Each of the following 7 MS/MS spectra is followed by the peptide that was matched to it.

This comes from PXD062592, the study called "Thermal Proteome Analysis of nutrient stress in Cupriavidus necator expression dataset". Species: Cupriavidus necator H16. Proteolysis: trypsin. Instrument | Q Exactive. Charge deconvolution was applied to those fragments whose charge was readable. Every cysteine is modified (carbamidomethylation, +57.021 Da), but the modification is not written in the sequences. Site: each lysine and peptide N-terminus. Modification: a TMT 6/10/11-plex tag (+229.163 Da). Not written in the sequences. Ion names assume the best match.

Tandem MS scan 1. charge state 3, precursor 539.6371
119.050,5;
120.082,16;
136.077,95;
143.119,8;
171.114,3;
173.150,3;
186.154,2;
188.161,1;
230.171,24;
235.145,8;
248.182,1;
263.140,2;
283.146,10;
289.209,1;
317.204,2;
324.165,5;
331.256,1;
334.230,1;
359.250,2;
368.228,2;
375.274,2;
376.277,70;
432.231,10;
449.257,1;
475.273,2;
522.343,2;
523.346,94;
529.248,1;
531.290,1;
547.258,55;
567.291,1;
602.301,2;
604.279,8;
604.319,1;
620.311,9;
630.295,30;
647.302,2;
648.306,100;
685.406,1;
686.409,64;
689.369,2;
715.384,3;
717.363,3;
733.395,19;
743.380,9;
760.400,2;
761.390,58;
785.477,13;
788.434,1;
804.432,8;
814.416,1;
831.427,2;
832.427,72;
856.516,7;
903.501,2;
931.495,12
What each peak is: b4 (648.306), imm Y (136.077), y2 (523.346), b6 (832.427), y1 (376.277), y3 (686.409), b5 (761.390), b3 (547.258), b4-H2O (630.295), intact tag (230.171), a5 (733.395), imm F (120.082), y4 (785.477), b7 (931.495), b2 (432.231), b5-H2O (743.380), a4 (620.311), int AV-CO (143.119), int VY-CO (235.145), a6 (804.432), y5 (856.516), int AV (171.114), b1 (317.204), y1-NH3 (359.250), a7 (903.501), int VY (263.140), b6-H2O (814.416), a1 (289.209), b3-H2O (529.248)
Proposed peptide: SDDTIAVYFK
Estimated confidence: very strong
Bond coverage: 9 of 9; Species: Cupriavidus necator

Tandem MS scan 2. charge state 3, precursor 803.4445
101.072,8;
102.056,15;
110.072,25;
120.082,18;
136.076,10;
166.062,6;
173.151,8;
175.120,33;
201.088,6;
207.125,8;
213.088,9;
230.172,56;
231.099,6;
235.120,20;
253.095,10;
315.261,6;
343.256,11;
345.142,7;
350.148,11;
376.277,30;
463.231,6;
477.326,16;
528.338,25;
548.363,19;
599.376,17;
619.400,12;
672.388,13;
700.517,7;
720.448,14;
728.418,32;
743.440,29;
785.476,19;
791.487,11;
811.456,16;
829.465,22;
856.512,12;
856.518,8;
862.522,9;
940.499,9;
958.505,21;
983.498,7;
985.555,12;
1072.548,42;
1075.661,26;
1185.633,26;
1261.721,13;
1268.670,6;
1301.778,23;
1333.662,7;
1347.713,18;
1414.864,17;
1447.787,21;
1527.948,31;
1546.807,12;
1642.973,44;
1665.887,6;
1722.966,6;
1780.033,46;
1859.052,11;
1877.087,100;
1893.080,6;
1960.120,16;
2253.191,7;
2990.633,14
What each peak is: intact tag (230.172), y1 (175.120), b5 (1075.661), b9 (1447.787), imm F (120.082), b7 (1261.721), imm Y (136.076), y13 (1333.662), b2 (700.517), b11 (1665.887)
Proposed peptide: KLPYDADADFAPVAMVAR
Estimated confidence: strong
Bond coverage: 6 of 17; Species: Cupriavidus necator

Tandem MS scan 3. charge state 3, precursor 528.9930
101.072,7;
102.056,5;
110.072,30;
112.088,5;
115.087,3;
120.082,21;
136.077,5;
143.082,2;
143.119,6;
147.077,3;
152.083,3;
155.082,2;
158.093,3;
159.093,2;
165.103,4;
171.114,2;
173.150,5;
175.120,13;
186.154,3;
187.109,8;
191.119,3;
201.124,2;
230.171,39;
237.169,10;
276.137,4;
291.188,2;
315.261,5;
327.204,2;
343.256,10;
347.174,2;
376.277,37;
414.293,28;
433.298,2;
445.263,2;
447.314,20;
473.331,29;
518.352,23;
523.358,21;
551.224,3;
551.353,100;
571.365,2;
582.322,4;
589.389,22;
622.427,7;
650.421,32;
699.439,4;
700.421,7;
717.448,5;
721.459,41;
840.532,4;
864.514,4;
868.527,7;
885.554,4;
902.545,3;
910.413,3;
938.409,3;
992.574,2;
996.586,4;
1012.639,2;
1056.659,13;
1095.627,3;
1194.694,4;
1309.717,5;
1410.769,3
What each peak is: b3 (551.353), b5 (721.459), intact tag (230.171), y1 (376.277), b4 (650.421), imm H (110.072), b2 (414.293), y3 (518.352), y4 (589.389), a3 (523.358), imm F (120.082), y2 (447.314), b1 (343.256), imm Q (101.072), a4 (622.427), b6 (868.527), y5-NH3 (700.421), int VA-CO (143.119), y5 (717.448), a1 (315.261), int FQ (276.137), a6 (840.532), b7 (996.586), y6 (864.514), int AA-CO (115.087), int VA (171.114), int AA (143.082), int AFQ (347.174)
Proposed peptide: IAHVAFQAAAK
Estimated confidence: very strong
Bond coverage: 10 of 10; Species: Cupriavidus necator

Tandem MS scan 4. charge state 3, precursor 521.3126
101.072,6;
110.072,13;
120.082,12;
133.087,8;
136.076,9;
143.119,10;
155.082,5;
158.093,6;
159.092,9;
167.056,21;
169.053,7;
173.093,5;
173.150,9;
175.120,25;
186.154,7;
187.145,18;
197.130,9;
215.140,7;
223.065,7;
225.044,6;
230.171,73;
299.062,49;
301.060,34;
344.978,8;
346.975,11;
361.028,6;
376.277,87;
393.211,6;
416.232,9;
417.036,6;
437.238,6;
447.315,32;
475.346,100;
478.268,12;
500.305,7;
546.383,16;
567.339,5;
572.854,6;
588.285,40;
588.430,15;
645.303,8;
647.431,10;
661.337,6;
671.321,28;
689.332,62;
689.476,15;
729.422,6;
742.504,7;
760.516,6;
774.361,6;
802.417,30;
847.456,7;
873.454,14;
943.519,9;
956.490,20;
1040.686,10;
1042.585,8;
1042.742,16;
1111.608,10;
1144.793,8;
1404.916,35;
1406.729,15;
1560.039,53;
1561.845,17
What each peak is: y2 (475.346), y1 (376.277), intact tag (230.171), b5 (689.332), b4 (588.285), b6 (802.417), b5-H2O (671.321), b8-H2O (956.490), y3 (588.430), y4 (689.476), b7 (873.454), b2 (416.232), y5-H2O (742.504), a5 (661.337), y5 (760.516)
Proposed peptide: ADGDTLATIVK
Estimated confidence: very strong
Bond coverage: 8 of 10; Species: Cupriavidus necator

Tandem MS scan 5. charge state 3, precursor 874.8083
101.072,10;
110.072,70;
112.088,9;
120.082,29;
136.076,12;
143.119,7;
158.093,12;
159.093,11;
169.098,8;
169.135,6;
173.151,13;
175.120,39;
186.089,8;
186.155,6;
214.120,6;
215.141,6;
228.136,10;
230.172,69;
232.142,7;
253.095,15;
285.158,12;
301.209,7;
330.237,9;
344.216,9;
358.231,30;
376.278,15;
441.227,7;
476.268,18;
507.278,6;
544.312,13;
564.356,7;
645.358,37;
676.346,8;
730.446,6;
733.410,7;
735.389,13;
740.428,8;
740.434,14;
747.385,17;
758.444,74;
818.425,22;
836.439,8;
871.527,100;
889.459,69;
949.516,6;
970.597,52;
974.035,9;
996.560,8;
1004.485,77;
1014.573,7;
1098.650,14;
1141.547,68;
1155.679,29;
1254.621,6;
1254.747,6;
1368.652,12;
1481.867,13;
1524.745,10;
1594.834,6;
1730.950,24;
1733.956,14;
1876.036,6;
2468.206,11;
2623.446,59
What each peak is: b5 (871.527), y10 (1004.485), b4 (758.444), imm H (110.072), y9 (889.459), intact tag (230.172), y11 (1141.547), b6 (970.597), y1 (175.120), b3 (645.358), b1 (358.231), b8 (1155.679), y8 (818.425), y4 (476.268), y7 (747.385), int HD (253.095), b13 (1733.956), b7 (1098.650), b2 (544.312), b11 (1481.867), int VQG (285.158), y1-NH3 (158.093), imm W (159.093), imm Q (101.072), int VQ (228.136), y15 (1524.745), a1 (330.237), b16++ (974.035), imm R-NH3 (112.088), int QG (186.089), b4-H2O (740.428), y6 (676.346), y2 (232.142), b9 (1254.747), a4 (730.446), y12 (1254.621), b15 (1876.036), int VN (214.120), int TL (215.141)
Proposed peptide: QWTLLVQGVNLHDAAAAELMGR
Estimated confidence: very strong
Bond coverage: 19 of 21

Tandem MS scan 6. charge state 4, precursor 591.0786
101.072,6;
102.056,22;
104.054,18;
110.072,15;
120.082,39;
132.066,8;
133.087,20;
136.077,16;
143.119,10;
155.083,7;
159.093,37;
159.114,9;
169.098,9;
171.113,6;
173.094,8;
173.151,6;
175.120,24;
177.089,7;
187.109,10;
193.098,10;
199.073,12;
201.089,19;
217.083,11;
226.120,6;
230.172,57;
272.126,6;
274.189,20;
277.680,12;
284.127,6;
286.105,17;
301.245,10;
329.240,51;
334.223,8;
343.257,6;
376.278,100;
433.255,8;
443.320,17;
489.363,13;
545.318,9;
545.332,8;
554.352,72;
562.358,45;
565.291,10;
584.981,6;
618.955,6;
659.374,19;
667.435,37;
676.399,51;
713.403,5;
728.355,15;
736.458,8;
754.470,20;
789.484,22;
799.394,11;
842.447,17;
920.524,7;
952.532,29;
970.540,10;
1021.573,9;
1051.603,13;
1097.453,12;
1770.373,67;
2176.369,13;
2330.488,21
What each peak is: y1 (376.278), b3 (554.352), intact tag (230.172), b1 (329.240), y3 (676.399), y2 (562.358), b4 (667.435), imm W (159.093), b7-H2O (952.532), imm E (102.056), y4 (789.484), b5 (754.470), y3-NH3 (659.374), int AE (201.089), imm M (104.054), b8-H2O (1051.603), int SE-H2O (199.073), int SE (217.083), int VA-CO (143.119), a1 (301.245), b7 (970.540), int SV (187.109), y6 (1021.573), int SV-H2O (169.098), int SV-CO (159.114), b5-H2O (736.458), int AT (173.094), y2-NH3 (545.332), y5 (920.524), int AT-H2O (155.083), int AEA (272.126), int PQ (226.120), imm Q (101.072), int VA (171.113)
Proposed peptide: VPQLSESVAEATMLNWK
Estimated confidence: very strong
Bond coverage: 11 of 16; Species: Cupriavidus necator

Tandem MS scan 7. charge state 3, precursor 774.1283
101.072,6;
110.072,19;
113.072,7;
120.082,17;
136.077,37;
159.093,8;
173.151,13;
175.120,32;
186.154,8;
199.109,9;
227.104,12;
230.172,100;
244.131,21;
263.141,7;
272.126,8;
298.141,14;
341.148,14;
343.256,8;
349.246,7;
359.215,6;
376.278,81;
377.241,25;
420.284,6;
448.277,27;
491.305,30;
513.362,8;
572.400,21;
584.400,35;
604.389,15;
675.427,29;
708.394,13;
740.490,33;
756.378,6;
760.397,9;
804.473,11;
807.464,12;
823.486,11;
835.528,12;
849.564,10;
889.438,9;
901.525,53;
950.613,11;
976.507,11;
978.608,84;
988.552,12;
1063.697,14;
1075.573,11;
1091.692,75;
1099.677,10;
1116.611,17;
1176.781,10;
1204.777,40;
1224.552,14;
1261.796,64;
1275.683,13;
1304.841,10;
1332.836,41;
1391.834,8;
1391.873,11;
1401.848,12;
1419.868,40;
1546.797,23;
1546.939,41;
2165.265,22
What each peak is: intact tag (230.172), b4 (978.608), y1 (376.278), b5 (1091.692), b7 (1261.796), y6 (901.525), b8 (1332.836), b6 (1204.777), b9 (1419.868), imm Y (136.077), y2 (491.305), y4 (675.427), y9 (1116.611), y3 (604.389), int PEA (298.141), a5 (1063.697), b9-H2O (1401.848), int PE (227.104), y7 (988.552), y5 (804.473), a4 (950.613), a9 (1391.873), b11++ (823.486), a8 (1304.841), a6 (1176.781), b3 (849.564), int PE-CO (199.109)
Proposed peptide: YKVELIGASPEAIDK
Estimated confidence: very strong
Bond coverage: 12 of 14; Species: Cupriavidus necator